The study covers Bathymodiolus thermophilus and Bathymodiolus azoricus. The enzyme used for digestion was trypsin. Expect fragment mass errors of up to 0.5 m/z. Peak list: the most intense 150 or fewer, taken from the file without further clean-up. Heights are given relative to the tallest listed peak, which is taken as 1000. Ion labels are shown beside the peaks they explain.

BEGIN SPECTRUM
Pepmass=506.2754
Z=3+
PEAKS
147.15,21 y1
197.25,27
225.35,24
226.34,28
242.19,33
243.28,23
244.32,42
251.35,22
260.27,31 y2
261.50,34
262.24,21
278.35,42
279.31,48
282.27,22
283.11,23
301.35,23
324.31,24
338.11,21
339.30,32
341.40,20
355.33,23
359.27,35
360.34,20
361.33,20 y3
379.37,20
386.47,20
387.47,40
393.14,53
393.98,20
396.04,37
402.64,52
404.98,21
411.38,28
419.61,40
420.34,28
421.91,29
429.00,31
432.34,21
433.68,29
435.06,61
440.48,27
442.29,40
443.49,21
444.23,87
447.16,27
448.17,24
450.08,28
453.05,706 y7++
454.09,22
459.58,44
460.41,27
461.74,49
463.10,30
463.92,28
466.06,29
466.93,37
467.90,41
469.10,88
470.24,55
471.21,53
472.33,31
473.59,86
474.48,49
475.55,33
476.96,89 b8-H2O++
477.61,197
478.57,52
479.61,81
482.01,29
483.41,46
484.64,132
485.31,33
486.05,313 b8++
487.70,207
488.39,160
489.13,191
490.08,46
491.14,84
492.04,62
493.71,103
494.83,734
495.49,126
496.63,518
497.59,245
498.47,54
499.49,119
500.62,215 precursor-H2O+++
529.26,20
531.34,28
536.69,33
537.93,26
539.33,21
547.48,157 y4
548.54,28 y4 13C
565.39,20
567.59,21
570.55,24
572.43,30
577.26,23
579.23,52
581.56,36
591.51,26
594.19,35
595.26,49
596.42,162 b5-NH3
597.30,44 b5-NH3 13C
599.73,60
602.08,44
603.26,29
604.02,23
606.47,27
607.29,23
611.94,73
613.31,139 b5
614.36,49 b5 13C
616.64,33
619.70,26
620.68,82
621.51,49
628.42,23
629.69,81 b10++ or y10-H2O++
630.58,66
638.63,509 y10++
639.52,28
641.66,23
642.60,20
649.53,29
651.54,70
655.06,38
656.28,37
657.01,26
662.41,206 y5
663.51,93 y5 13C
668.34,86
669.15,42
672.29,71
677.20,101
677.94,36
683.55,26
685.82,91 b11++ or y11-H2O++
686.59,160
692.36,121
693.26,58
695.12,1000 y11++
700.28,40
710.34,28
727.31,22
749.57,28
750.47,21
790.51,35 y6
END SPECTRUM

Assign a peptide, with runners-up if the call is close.
KINQENKDWTIK [almost certain]

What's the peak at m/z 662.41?
That's y5 at m/z 662.41, in other words the last 5 residues (DWTIK), charge 1+.